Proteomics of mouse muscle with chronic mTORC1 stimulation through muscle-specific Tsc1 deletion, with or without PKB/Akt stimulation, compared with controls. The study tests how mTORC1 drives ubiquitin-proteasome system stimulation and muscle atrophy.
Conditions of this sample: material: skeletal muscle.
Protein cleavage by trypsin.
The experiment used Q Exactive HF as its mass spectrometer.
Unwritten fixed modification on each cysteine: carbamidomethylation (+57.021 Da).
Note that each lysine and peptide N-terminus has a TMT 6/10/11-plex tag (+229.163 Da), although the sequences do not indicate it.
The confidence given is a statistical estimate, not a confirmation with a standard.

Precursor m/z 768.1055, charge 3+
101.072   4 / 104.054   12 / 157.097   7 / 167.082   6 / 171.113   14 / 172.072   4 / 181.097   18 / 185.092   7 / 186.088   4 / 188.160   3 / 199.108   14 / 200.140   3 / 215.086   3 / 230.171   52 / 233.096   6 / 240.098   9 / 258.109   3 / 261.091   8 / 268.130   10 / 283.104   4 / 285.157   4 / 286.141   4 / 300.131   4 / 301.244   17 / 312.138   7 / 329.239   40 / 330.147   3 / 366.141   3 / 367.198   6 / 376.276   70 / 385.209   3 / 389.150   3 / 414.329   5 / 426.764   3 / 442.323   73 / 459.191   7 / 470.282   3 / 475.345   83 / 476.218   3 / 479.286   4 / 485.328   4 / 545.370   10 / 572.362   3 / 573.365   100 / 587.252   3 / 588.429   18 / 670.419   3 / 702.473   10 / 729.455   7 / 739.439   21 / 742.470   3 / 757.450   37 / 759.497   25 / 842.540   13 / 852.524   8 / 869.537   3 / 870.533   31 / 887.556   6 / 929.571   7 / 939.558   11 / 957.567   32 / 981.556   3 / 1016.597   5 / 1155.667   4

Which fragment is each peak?
y1 +K 376.276, y2 +V 475.345, y3 +I 588.429, y4 +N 702.473, y5 +G 759.497, y6 +Q 887.556, y7 +E 1016.597, b1 +V 329.239, b2 +L 442.323, b3 +M 573.365, b4 +P 670.419, b5 +S 757.450, b6 +L 870.533, b7 +S 957.567, b9 +PT 1155.667, y5-NH3 742.470, b5-H2O 739.439, b6-H2O 852.524, b7-H2O 939.558, a1 301.244, a2 414.329, a3 545.370, a5 729.455, a6 842.540, a7 929.571, int(PS-CO) 157.097, int(PS-H2O) 167.082, int(PT-CO) 171.113, int(GN) 172.072, int(PT-H2O) 181.097, int(PS) 185.092, int(QG) 186.088, int(PT) 199.108, int(TM-H2O) 215.086, int(TM) 233.096, int(EQ-H2O) 240.098, int(EQ) 258.109, int(ME) 261.091, int(SPT-H2O) 268.130, int(GNI) 285.157, int(SPT) 286.141, int(QGN) 300.131, int(PTM-H2O) 312.138, int(PTM) 330.147, int(PSLS) 385.209, int(MEQ) 389.150, int(PTME) 459.191, int(PTMEQ) 587.252, Q immonium 101.072, M immonium 104.054, intact tag 230.171

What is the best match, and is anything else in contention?
VLMPSLSPTMEQGNIVK (confidence 0.99)

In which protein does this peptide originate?
Pyruvate dehydrogenase protein X component, mitochondrial (Pdhx, Q8BKZ9), residues 59 to 75.